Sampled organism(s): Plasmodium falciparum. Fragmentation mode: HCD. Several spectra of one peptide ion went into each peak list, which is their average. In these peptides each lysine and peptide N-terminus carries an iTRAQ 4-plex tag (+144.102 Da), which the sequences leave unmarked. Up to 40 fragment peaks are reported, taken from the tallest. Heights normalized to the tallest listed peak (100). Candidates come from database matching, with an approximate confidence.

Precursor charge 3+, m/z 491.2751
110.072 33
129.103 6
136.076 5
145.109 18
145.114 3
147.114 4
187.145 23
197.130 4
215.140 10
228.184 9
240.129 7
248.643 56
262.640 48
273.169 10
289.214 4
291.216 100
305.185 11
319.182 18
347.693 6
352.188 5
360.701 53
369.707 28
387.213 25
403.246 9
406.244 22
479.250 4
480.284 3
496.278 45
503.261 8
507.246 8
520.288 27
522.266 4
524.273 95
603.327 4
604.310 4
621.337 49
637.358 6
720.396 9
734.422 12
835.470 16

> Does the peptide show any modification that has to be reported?
No modifications to list.

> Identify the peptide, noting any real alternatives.
1. QNHITITNDK (very strong)

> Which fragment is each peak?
{"immonium H": 110.072, "intact tag": 145.109, "IT-CO internal": 187.145, "IT-H2O internal": 197.130, "IT internal": 215.140, "b3++": 262.640, "b1": 273.169, "y1": 291.216, "b4++": 319.182, "b5-H2O++": 360.701, "b5++": 369.707, "b2": 387.213, "y2": 406.244, "a3": 496.278, "y3-NH3": 503.261, "b3-NH3": 507.246, "y3": 520.288, "b3": 524.273, "y4-H2O": 603.327, "y4-NH3": 604.310, "y4": 621.337, "b4": 637.358, "b5-H2O": 720.396, "y5": 734.422, "y6": 835.470}

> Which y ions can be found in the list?
y1, y2, y3, y4, y5 and y6.

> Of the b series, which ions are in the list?
b1, b2, b3, b4 and b5.

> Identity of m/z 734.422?
m/z 734.422 represents y5, namely the last 5 residues (ITNDK), charge 1+.